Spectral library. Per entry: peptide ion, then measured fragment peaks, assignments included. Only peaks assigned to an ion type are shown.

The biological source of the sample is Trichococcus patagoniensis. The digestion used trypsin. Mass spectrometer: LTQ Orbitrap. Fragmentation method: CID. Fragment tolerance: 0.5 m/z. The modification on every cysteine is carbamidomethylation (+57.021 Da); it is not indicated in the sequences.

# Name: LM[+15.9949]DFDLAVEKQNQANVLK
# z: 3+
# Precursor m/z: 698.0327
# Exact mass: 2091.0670
ProductMz|Height|assignment
261.0|30|b2
521.7|26|y9(2+)
586.5|41|y10(2+)
671.3|53|y12(2+)
728.1|155|y13(2+)
785.5|169|y14(2+)
859.0|142|y15(2+)
916.6|999|y16(2+)
990.2|325|y17(2+)
Match probability: 0.99

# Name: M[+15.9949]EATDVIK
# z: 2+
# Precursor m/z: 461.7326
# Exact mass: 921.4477
ProductMz|Height|assignment
147.1|90|y1
249.1|98|a2
259.0|209|b2-H2O
276.9|248|b2
348.1|194|b3
359.2|98|y3
449.0|74|b4
452.9|881|precursor-H2O(2+)
474.1|68|y4
564.0|104|b5
575.3|299|y5
645.1|40|b6-H2O
646.2|999|y6
647.2|39|y6 isotope
663.0|67|b6
757.4|40|y7-H2O
775.1|127|y7
776.1|164|b7
Match probability: 0.99